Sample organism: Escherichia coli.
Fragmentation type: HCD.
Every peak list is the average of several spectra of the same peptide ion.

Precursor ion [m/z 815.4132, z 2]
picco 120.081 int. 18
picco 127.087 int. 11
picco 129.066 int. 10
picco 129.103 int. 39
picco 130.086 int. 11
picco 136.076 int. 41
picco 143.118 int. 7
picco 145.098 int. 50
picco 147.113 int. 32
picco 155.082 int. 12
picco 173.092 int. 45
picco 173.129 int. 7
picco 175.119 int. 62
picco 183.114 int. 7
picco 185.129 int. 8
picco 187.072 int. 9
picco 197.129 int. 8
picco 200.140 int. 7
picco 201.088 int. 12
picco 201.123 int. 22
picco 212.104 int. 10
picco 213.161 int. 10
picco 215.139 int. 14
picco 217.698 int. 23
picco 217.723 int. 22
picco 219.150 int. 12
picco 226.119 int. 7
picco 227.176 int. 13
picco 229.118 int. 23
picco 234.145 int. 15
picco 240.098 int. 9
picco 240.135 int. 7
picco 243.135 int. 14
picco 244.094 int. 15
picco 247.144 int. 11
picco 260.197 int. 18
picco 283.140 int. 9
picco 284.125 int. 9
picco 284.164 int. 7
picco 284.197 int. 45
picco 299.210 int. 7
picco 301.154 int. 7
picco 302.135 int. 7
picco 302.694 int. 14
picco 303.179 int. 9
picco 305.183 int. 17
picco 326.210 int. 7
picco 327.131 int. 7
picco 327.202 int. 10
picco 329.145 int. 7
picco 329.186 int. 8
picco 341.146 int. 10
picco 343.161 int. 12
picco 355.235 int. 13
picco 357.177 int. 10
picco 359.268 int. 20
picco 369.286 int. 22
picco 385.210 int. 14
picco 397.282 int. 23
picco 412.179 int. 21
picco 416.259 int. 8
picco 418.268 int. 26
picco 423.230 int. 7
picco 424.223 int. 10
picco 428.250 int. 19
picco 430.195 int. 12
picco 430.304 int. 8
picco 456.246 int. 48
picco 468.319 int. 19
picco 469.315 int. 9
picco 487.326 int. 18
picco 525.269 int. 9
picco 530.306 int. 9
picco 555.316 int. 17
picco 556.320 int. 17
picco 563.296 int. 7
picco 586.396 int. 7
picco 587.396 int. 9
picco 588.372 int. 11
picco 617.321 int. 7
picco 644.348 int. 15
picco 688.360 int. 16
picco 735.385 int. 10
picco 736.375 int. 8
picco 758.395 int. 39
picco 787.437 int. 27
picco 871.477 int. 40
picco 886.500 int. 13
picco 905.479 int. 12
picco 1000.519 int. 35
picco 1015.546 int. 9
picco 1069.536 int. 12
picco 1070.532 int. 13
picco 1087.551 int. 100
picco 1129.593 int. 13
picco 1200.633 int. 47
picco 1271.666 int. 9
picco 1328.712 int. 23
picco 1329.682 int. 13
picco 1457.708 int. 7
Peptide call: TAEGALSEINNNLQR
Posterior probability: 0.99
Other candidates: none close
Mods: none | Intensity explained: 35% | Order not fixed by the main ion series: T1-A2
Fragment matches:
ion	m/z
a2	145.098
b2-18	155.082
b2	173.092
y1	175.119
b3-18	284.125
b3	302.135
y2	303.179
int(AEGA)	329.145
int(GALS)	329.186
b4-18	341.146
int(EIN)	357.177
b5-18	412.179
y3	416.259
b5	430.195
b6-18	525.269
y4	530.306
y5	644.348
y6	758.395
y7	871.477
y8	1000.519
y9-18	1069.536
y9-17	1070.532
y9	1087.551
y10	1200.633
y11	1271.666